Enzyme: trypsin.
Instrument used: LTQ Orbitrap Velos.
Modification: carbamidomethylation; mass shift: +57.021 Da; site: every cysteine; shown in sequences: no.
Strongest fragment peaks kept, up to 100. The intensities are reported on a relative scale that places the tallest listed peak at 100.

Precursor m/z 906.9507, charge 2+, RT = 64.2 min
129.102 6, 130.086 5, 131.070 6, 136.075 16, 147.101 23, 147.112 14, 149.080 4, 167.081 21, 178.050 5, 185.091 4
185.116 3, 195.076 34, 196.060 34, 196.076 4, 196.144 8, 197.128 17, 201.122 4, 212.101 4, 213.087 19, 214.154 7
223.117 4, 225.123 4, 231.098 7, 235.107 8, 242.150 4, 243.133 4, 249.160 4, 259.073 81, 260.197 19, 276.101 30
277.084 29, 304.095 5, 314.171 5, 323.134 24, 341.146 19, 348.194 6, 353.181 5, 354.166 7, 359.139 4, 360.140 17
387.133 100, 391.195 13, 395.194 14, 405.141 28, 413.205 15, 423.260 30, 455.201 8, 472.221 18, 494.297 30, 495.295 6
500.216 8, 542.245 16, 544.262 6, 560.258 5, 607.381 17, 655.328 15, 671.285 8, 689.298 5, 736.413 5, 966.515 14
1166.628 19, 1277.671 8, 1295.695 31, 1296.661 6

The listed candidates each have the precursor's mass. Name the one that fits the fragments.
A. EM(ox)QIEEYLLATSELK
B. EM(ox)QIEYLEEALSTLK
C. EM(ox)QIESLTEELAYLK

C, which is EM(ox)QIESLTEELAYLK.

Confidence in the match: 99%
Annotation:
147.112,y(1)
260.197,y(2)
423.260,y(3)
494.297,y(4)
607.381,y(5)
736.413,y(6)
966.515,y(8)
1166.628,y(10)
277.084,b(2)
405.141,b(3)
129.102,y(1)-H2O
130.086,y(1)-NH3
1277.671,y(11)-H2O
213.087,b(2)-CH4SO
259.073,b(2)-H2O
341.146,b(3)-CH4SO
387.133,b(3)-H2O
500.216,b(4)-H2O
201.122,internal-SL
214.154,internal-QI-CO
225.123,internal-IE-H2O
231.098,internal-TE
235.107,internal-AY
242.150,internal-QI
243.133,internal-IE
276.101,internal-M(ox)Q
314.171,internal-ELA
348.194,internal-LAY
360.140,internal-TEE
136.075,imm(Y)